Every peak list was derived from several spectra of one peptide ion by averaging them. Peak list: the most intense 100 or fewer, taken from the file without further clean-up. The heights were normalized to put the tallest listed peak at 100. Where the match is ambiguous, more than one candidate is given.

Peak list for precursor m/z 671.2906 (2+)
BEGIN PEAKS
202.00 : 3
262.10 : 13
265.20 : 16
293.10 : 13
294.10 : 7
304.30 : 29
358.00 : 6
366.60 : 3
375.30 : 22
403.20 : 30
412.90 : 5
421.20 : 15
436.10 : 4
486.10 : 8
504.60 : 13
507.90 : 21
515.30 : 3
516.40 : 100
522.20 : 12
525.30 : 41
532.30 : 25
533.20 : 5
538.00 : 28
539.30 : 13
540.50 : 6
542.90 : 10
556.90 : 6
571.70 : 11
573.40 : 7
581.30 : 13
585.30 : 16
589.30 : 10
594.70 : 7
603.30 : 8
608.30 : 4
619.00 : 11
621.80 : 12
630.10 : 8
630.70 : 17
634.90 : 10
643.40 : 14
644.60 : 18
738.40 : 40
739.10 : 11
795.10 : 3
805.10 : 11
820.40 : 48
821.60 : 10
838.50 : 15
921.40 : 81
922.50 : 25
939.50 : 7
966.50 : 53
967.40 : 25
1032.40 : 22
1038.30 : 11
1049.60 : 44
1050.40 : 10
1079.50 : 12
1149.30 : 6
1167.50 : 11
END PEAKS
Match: YEQTC[Carbamidomethyl]QEVER (99%)
Modifications: carbamidomethylation on C5
Matched intensity: 50%
Backbone bonds with an ion: 7 of 9
Taxon: Schizosaccharomyces pombe
Stretches of unproven order: Y1-E2, C5-Q6
Ions assigned: y2 at 304.30, y4 at 532.30, y6 at 820.40, y7 at 921.40, y8 at 1049.60, y8^2 at 525.30, b2 at 293.10, b3 at 421.20, b4 at 522.20, b7 at 939.50, b8 at 1038.30, b9 at 1167.50, y4-NH3 at 515.30, y8-H2O^2 at 516.40, a2 at 265.20, y3 or b3-H2O at 403.20, y4 M+1 at 533.20, y6 M+1 at 821.60, y7 M+1 at 922.50, y8 M+1 at 1050.40

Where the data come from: The sample under study is from Schizosaccharomyces pombe. Precursor fragmentation: CID. Low-resolution MS/MS; allow 0.5 m/z on fragment masses.